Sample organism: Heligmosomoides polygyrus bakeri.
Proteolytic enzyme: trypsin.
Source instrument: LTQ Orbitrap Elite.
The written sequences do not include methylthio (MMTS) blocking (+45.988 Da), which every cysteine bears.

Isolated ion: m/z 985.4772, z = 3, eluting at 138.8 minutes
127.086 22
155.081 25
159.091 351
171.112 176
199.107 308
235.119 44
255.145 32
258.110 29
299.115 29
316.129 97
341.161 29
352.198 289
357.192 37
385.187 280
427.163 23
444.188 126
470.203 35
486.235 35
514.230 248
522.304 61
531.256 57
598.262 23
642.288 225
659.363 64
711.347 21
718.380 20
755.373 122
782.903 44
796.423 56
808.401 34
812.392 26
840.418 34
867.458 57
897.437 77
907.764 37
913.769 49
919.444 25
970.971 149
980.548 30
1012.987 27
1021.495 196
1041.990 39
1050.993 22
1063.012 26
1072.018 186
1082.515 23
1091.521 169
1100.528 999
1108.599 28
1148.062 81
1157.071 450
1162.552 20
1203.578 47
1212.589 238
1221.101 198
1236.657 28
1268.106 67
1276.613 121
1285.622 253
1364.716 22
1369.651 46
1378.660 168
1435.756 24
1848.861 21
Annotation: y2 +HV (255.15), y3 +P (352.20), y5 +GL (522.30), y6 +H (659.36), y7 +H (796.42), y8 +A (867.46), y9 +L (980.55), y10 +Q (1108.60), y11 +Q (1236.66), y12 +Q (1364.72), y13 +A (1435.76), y13++ (718.38), y14++ +E (782.90), y15++ +D (840.42), y16++ +N (897.44), y17++ +F (970.97), y18++ +T (1021.50), y19++ +T (1072.02), y20++ +G (1100.53), y21++ +L (1157.07), y22++ +Q (1221.10), y23++ +E (1285.62), y24++ +W (1378.66), y24+++ (919.44), b2 +(+26.02)-TA (199.11), b3 +W (385.19), b4 +E (514.23), b5 +Q (642.29), b6 +L (755.37), b7 +G (812.39), y18-NH3++ (1012.99), y19-H2O++ (1063.01), y20-H2O++ (1091.52), y21-H2O++ (1148.06), y22-NH3++ (1212.59), y23-H2O++ (1276.61), y24-H2O++ (1369.65), a2 (171.11), a3 (357.19), a4 (486.24), internal PH (235.12), internal EQ (258.11), internal WE (316.13), internal WEQ (444.19), imm W (159.09)
Matches: {"(+26.02)-TAWEQLGTTFNDEAQQQLAHHGLPHV": "85%", "none of these": "15%"}
Mods: an acetaldehyde adduct on the N-terminus; Monoisotopic mass: 2953.4107 Da; Matched intensity: 91%; Cleavages seen: 22 of 25; Organism: Heligmosomoides polygyrus